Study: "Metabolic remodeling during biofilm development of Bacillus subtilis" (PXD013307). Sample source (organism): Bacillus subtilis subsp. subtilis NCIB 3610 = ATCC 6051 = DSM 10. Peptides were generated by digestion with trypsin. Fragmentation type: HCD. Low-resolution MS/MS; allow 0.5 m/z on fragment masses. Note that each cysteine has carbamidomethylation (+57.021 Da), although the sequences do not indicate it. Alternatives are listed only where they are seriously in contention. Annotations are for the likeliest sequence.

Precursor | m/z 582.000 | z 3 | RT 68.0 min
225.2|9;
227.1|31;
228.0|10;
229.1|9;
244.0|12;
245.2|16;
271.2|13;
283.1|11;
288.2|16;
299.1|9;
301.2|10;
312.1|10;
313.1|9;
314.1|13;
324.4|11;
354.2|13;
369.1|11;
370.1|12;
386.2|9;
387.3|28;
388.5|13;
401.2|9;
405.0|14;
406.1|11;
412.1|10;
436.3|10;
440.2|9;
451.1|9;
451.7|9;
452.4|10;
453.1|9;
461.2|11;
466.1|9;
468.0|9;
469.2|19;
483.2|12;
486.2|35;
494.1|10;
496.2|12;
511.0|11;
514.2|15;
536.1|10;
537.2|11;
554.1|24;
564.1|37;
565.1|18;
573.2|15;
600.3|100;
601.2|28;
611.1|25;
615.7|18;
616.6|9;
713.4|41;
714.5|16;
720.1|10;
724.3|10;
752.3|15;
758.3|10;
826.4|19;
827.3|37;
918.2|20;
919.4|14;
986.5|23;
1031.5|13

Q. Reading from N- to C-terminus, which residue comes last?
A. Arginine (R).

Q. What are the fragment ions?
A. 288.2 y2 | 387.3 y3 | 486.2 y4 | 600.3 y5 | 713.4 y6 | 826.4 y7 | 986.5 y8 | 615.7 y10++ | 227.1 b2 | 514.2 b5 | 758.3 b7 | 918.2 b8 | 1031.5 b9 | 370.1 y3-NH3 | 469.2 y4-NH3 | 496.2 b5-H2O | 601.2 y5 13C | 714.5 y6 13C | 919.4 b8 13C

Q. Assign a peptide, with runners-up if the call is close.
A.
  ILTGEPFCLINVVLR (prob. 99%)

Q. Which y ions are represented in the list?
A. y2, y3, y4, y5, y6, y7, y8 and y10.